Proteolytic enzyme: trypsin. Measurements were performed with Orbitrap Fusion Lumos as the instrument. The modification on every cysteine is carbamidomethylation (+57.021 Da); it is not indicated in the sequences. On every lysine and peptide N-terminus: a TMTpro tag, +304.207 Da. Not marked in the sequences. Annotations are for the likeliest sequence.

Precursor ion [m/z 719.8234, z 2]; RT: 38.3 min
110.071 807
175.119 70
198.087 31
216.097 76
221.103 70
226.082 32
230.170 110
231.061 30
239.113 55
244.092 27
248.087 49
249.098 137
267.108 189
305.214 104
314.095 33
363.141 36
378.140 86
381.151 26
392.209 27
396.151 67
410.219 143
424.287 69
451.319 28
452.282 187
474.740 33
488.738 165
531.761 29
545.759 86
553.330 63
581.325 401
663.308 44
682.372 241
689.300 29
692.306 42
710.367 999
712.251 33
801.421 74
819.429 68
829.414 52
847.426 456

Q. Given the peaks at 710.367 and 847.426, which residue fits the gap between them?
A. A gap of 137.059 fits histidine (H), residue mass 137.059.

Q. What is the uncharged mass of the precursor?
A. In daltons, 1437.632, from (m/z − 1.00728) × 2.

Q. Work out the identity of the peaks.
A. {"110.071": "imm(H)", "198.087": "NT-H2O internal", "216.097": "NT internal", "226.082": "EN-H2O internal", "231.061": "y2-NH3", "239.113": "EH-CO internal", "244.092": "EN internal", "248.087": "y2", "249.098": "EH-H2O internal", "267.108": "EH internal", "305.214": "tag ion", "363.141": "HEN-H2O internal", "378.140": "EEH-H2O internal", "381.151": "HEN internal", "396.151": "EEH internal", "424.287": "a1", "452.282": "b1", "488.738": "b5(2+)", "545.759": "b6(2+)", "553.330": "a2", "581.325": "b2", "682.372": "a3", "710.367": "b3", "712.251": "y6-NH3", "819.429": "a4", "829.414": "b4-H2O", "847.426": "b4"}

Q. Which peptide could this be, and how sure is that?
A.
- FEEHENTND - 0.99

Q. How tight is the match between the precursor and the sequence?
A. -0.7 ppm, based on a calculated m/z of 719.8239.

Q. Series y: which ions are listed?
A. y2.

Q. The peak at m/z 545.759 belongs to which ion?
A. At m/z 545.759: b6(2+), corresponding to the first 6 residues (FEEHEN), charge 2+.